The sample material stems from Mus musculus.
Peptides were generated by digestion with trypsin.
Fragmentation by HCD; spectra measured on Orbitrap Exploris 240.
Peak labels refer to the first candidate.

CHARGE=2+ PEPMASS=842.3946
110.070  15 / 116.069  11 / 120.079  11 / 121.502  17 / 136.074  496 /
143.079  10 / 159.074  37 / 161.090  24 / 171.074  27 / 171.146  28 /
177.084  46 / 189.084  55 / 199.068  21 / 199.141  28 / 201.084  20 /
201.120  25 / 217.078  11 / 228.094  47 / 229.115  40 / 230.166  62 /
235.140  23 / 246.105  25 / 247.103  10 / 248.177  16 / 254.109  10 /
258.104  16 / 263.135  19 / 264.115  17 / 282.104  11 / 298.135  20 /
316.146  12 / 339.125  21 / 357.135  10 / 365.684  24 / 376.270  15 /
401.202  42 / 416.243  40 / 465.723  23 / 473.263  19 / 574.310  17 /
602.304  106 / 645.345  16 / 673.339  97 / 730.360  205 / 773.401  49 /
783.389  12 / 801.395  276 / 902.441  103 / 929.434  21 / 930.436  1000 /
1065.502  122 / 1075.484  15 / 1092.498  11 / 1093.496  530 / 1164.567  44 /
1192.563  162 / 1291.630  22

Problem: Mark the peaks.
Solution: y2+ +TG = 177.084; y3+ +S = 264.115; b1+ +[TMT6plex]-W = 416.243; b2+ +G = 473.263; b3+ +E = 602.304; b4+ +A = 673.339; b5+ +G = 730.360; b6+ +A = 801.395; b7+ +E = 930.436; b8+ +Y = 1093.496; b9+ +V = 1192.563; b10+ +V = 1291.630; y2-H2O+ = 159.074; y3-H2O+ = 246.105; b6-H2O+ = 783.389; b8-H2O+ = 1075.484; a3+ = 574.310; a4+ = 645.345; a6+ = 773.401; a7+ = 902.441; a8+ = 1065.502; a9+ = 1164.567; internal ST-CO = 161.090; internal ST-H2O = 171.074; internal VV-CO = 171.146; internal ST = 189.084; internal ES-H2O = 199.068; internal VV = 199.141; internal EA = 201.084; internal VE-CO = 201.120; internal ES = 217.078; internal VE = 229.115; internal YV-CO = 235.140; internal GEA = 258.104; internal YV = 263.135; internal VES-H2O = 298.135; internal VES = 316.146; Y immonium = 136.074; tag ion = 230.166

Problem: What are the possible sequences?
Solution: {"[TMT6plex]-WGEAGAEYVVESTG": 0.99}